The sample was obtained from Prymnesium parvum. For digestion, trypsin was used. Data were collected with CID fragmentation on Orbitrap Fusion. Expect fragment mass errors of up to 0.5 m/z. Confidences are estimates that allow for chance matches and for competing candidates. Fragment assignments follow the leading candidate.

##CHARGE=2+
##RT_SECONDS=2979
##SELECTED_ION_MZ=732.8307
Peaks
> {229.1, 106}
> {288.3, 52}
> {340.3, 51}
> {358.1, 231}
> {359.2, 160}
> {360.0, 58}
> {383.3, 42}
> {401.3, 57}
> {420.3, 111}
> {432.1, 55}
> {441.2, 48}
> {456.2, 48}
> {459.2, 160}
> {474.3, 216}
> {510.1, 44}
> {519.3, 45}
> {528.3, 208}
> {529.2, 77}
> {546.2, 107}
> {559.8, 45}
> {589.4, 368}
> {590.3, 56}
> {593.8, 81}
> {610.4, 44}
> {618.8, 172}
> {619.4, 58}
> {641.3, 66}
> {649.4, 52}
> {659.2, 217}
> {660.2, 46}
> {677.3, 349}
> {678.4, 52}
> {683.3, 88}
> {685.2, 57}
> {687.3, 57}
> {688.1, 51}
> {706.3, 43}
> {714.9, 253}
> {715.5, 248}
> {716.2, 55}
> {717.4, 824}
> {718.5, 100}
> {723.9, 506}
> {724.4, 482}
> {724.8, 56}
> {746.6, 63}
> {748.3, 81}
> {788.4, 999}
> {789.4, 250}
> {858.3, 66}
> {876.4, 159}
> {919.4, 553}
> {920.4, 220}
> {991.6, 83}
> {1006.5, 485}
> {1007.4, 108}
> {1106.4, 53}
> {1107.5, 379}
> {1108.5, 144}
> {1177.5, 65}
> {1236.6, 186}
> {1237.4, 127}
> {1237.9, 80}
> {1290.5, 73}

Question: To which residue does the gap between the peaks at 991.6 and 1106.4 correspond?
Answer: A difference of 114.8 is observed; it matches aspartate (D), residue mass 115.0.

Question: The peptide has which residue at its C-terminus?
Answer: R, arginine.

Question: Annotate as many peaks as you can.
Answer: 288.3: y2 +LR, 359.2: y3 +A, 474.3: y4 +D, 589.4: y5 +D, 717.4: y6 +Q, 788.4: y7 +A, 919.4: y8 +M, 1006.5: y9 +S, 1107.5: y10 +T, 1236.6: y11 +E, 618.8: y11++, 683.3: y12++ +E, 229.1: b2 +VE, 358.1: b3 +E, 459.2: b4 +T, 546.2: b5 +S, 677.3: b6 +M, 748.3: b7 +A, 876.4: b8 +Q, 991.6: b9 +D, 1106.4: b10 +D, 1177.5: b11 +A, 1290.5: b12 +L, 456.2: y4-H2O, 340.3: b3-H2O, 441.2: b4-H2O, 528.3: b5-H2O, 649.4: a6, 723.9: parent-H2O++, 529.2: b5-H2O M+1, 590.3: y5 M+1, 678.4: b6 M+1, 718.5: y6 M+1, 789.4: y7 M+1, 920.4: y8 M+1, 1007.4: y9 M+1, 1108.5: y10 M+1, 1237.4: y11 M+1

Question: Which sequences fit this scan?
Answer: VEETSMAQDDALR 99%

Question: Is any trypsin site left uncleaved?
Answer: It has none.